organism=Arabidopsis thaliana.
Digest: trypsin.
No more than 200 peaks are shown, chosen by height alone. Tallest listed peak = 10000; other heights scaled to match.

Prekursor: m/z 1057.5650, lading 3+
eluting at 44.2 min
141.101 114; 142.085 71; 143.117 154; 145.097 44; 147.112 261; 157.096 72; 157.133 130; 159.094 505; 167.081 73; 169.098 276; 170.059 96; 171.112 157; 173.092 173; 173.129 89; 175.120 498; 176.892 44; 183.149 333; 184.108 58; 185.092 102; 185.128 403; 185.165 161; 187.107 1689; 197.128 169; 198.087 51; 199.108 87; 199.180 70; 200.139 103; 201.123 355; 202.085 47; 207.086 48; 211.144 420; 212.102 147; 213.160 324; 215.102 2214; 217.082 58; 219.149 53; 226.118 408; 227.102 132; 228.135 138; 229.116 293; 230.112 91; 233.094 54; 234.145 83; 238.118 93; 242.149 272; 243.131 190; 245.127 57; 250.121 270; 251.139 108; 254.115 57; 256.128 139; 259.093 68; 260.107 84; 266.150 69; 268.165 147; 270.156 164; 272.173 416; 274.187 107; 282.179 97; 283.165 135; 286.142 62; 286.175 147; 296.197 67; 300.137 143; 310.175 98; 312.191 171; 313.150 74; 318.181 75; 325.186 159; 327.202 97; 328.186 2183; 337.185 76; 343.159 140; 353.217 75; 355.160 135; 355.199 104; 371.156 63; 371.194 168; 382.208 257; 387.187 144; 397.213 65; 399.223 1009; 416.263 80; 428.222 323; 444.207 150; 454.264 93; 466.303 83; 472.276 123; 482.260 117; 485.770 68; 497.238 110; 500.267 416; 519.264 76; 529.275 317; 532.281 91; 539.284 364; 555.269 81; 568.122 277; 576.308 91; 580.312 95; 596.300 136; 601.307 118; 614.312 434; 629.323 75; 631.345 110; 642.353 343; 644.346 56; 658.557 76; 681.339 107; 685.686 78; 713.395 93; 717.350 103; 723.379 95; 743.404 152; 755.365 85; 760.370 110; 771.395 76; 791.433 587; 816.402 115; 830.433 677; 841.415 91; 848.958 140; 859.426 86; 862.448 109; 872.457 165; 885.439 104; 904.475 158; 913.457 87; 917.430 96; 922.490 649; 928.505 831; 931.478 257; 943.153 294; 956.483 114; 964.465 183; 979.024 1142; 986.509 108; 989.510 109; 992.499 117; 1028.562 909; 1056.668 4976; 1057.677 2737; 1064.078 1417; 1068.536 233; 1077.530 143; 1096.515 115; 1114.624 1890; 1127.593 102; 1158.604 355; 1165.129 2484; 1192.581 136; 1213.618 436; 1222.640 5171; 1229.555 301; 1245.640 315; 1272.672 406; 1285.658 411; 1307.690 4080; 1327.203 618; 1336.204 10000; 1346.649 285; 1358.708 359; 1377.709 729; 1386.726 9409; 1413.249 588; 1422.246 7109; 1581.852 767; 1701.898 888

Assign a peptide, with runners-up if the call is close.
* DVIATGGIDTTAVLFDRPSGQILSTLTGHSK - secure, 99%

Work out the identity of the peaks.
143.117	GI-CO internal
145.097	AT-CO internal
147.112	y1
157.096	PS-CO internal
157.133	IA-CO internal
167.081	PS-H2O internal
171.112	GI internal
173.092	AT internal
173.129	LS-CO internal
185.092	PS internal
185.128	IA internal
185.165	VI-CO internal
187.107	a2
201.123	LS internal
212.102	ATG-H2O internal
213.160	VI internal
215.102	b2
217.082	DT internal
228.135	GGI internal
229.116	ID internal
230.112	ATG internal
234.145	y2
242.149	QI internal
268.165	IAT-H2O internal
286.142	GID internal
286.175	IAT internal
310.175	b3-H2O
328.186	b3
343.159	GGID internal
387.187	GIDT internal
399.223	b4
428.222	y4
472.276	a5
482.260	b5-H2O
500.267	b5
529.275	y5
539.284	b6-H2O
596.300	b7-H2O
614.312	b7
642.353	y6
713.395	y14²⁺
743.404	y7
791.433	y15²⁺
830.433	y8
848.958	y16²⁺
913.457	b18-NH3²⁺
922.490	y17²⁺
956.483	b19-H2O²⁺
979.024	y18²⁺
1028.562	y19²⁺
1064.078	y20²⁺
1165.129	y22²⁺
1222.640	y23²⁺
1307.690	y25²⁺
1327.203	y26-H2O²⁺
1336.204	y26²⁺
1377.709	y27-H2O²⁺
1386.726	y27²⁺
1413.249	y28-H2O²⁺
1422.246	y28²⁺
1581.852	y15

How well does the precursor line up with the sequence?
The computed m/z is 1057.5612; the error is therefore +3.6 ppm.

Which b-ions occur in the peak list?
b2, b3, b4, b5 and b7.